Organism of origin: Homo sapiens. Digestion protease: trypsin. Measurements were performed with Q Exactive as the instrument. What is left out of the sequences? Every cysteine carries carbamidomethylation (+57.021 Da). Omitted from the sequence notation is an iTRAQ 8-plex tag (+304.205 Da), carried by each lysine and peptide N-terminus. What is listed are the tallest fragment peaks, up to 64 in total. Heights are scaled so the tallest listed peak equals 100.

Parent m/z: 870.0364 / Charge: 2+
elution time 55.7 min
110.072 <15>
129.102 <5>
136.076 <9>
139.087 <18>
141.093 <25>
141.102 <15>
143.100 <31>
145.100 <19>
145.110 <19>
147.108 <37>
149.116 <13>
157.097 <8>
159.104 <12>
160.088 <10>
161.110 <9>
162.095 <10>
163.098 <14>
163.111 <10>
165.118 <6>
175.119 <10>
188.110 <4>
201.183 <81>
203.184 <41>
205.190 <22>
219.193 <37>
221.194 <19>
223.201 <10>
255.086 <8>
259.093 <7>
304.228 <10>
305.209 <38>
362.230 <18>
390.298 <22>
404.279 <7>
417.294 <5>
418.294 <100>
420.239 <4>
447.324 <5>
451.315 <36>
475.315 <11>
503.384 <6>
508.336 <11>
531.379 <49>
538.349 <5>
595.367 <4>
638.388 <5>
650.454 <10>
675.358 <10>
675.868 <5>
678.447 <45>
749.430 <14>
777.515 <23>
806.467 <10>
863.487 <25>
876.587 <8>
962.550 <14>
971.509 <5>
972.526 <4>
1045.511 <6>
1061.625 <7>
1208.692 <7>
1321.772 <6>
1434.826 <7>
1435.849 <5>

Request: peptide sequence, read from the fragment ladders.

Precursor m/z 870.0364 at 2+ works out to 1738.058 Da neutral mass.

Starting from water plus a proton (19.018), the y series reads from the C-terminus:
y1 451.315: +432.297 = K(+304.21)
y2 508.336: +57.021 = G
y3 595.367: +87.031 = S
y 806.467: +211.100 = a mass that would fit N + P
y 863.487: +57.020 = G
y 962.550: +99.063 = V
y 1061.625: +99.075 = V
y 1208.692: +147.067 = F
y 1321.772: +113.080 = L/I
How far from the last y ion to MH+? 417.29 = L/I with the terminal +304.21

b series, N-terminal residue first, counted from a proton (1.007):
b1 418.294: +417.287 = L/I with the terminal +304.21
b2 531.379: +113.085 = L/I
b3 678.447: +147.068 = F
b4 777.515: +99.068 = V
b5 876.587: +99.072 = V

Together the steps give LLFVVG[211.100 Da]SGK, with each open stretch written as its mass. L is written for L/I.

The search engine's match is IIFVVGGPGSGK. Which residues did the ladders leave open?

GPG weighs 211.096, for the gap of 211.100.
The whole peptide comes to 1738.060 Da, against 1738.058 measured.

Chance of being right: 99%
Assignments: 305.209 is whole tag | 390.298 is a_1 | 418.294 is b_1 | 451.315 is y_1 | 503.384 is a_2 | 508.336 is y_2 | 531.379 is b_2 | 595.367 is y_3 | 650.454 is a_3 | 678.447 is b_3 | 777.515 is b_4 | 806.467 is y_6 | 863.487 is y_7 | 876.587 is b_5 | 962.550 is y_8 | 1061.625 is y_9 | 1208.692 is y_10 | 1321.772 is y_11